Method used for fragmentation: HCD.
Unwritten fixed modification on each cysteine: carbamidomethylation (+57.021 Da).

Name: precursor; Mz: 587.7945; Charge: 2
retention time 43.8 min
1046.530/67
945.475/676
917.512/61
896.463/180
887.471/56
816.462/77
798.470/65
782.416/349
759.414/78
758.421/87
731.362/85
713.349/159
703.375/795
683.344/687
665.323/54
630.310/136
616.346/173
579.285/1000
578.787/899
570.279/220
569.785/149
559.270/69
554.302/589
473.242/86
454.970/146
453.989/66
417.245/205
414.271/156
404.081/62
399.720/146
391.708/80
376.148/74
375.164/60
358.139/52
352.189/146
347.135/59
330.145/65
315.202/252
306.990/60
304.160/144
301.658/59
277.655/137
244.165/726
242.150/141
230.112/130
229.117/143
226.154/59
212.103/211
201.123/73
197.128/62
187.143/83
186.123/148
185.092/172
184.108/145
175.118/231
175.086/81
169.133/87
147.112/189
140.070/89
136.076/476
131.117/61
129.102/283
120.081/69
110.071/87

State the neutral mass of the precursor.
1173.574 Da, i.e. (m/z − 1.00728) × 2.

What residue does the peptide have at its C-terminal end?
Arginine (R).

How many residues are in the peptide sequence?
9 residues.

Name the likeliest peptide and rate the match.
QTYVEHIER [99%]

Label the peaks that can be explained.
175.118 = y_1, 304.160 = y_2, 417.245 = y_3, 554.302 = y_4, 277.655 = y_4 2+, 683.344 = y_5, 782.416 = y_6, 391.708 = y_6 2+, 945.475 = y_7, 473.242 = y_7 2+, 1046.530 = y_8, 230.112 = b_2, 212.103 = b_2-H2O, 375.164 = b_3-H2O, 376.148 = b_3-NH3, 578.787 = prec-H2O 2+, 579.285 = prec-NH3 2+, 201.123 = int. VE-CO, 229.117 = int. VE, 110.071 = imm(H), 136.076 = imm(Y)

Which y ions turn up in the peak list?
y1, y2, y3, y4, y5, y6, y7 and y8.

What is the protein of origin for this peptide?
C-Jun-amino-terminal kinase-interacting protein 3 (MAPK8IP3, Q9UPT6), residues 173 to 181.

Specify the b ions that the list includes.
b2.

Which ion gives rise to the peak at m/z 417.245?
m/z 417.245 is due to y_3, that is, the last 3 residues (IER), charge 1+.